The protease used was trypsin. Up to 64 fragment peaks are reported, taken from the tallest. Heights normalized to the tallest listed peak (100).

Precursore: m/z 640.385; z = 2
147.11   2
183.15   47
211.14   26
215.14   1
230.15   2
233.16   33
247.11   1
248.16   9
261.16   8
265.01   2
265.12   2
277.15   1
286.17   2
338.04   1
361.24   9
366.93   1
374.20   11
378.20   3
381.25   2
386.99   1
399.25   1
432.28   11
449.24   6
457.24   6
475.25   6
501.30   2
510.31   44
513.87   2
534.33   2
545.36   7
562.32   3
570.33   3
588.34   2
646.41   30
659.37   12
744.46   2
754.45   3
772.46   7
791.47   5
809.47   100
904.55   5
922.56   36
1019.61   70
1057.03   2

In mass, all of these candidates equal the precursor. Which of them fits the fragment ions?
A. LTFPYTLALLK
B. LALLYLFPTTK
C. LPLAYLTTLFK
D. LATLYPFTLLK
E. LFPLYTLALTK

LFPLYTLALTK, candidate E. Matched b and y ions by option: 2 for A, 2 for B, 3 for C, 5 for D and 11 for E.

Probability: 99%
Annotated peaks:
y1: 147.11
internal PL-CO: 183.15
internal PL: 211.14
internal TL: 215.14
y2-H2O: 230.15
a2: 233.16
internal YT-H2O: 247.11
y2: 248.16
b2: 261.16
internal YT: 265.12
internal LY: 277.15
internal TLA: 286.17
y3: 361.24
internal PLY: 374.20
internal LYT: 378.20
y4: 432.28
internal YTLA: 449.24
internal PLYT: 475.25
y9-H2O++: 501.30
y9++: 510.31
y5: 545.36
internal PLYTL: 588.34
y6: 646.41
internal PLYTLA: 659.37
y7-H2O: 791.47
y7: 809.47
y8-H2O: 904.55
y8: 922.56
y9: 1019.61